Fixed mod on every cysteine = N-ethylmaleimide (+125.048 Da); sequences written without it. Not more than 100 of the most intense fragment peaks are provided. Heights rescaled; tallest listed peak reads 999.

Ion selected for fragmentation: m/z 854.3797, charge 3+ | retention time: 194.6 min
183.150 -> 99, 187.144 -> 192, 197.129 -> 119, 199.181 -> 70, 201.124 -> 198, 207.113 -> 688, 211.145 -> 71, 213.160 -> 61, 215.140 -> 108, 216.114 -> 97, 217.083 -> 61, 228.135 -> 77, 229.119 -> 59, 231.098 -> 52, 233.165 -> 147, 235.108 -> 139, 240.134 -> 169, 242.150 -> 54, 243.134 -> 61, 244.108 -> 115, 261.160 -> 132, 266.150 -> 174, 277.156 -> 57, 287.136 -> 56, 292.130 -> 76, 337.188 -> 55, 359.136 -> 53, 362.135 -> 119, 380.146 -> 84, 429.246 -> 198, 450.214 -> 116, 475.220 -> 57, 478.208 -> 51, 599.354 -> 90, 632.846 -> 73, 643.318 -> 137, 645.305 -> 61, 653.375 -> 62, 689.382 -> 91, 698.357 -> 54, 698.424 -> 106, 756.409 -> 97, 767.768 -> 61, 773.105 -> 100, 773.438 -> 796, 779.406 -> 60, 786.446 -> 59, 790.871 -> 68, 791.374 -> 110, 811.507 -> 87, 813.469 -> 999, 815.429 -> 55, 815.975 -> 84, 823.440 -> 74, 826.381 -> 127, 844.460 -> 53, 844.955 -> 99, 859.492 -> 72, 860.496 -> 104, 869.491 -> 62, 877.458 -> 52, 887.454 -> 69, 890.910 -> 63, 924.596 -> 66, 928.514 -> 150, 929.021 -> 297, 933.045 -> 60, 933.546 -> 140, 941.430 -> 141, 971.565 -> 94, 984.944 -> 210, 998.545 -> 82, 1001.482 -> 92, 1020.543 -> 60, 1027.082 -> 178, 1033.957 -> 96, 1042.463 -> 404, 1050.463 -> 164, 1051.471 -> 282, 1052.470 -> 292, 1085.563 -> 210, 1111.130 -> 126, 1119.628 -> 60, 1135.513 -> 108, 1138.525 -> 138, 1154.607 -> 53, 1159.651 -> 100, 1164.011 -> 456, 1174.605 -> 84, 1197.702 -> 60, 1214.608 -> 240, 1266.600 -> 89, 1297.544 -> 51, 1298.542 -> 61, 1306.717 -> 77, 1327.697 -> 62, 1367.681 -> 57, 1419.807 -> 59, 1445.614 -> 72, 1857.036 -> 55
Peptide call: SFGWDSTEAWQQHDIQELCR (prob. 99%)
PTMs: only the fixed ones; Elemental formula: C112H157N31O37S; Calculated monoisotopic mass: 2560.1077 Da; Precursor mass error: +3.7 ppm; Bonds covered: 12 of 19; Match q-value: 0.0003; Species: Drosophila melanogaster; Residues the ladder does not order: S1-F2, W10-Q11, D14-Q16, E17-R20
Assigned peaks: 207.113 (a2); 235.108 (b2); 292.130 (b3); 359.136 (int(GWD)); 450.214 (a4); 478.208 (b4); 645.305 (y4); 790.871 (y11++); 791.374 (y11++ iso1); 826.381 (y12++); 890.910 (y13++); 941.430 (y14++); 984.944 (y15++); 1001.482 (y7); 1033.957 (y16-NH3++); 1042.463 (y16++); 1135.513 (y17++); 1138.525 (y8); 1164.011 (y18++); 1266.600 (y9)

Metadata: Sample species: Drosophila melanogaster. Conditions of this sample: strain: S2R+; material: cells; genotype: control knockdown (lacZ dsRNA). Proteolytic enzyme: trypsin. Which instrument and fragmentation? Q Exactive Plus and HCD.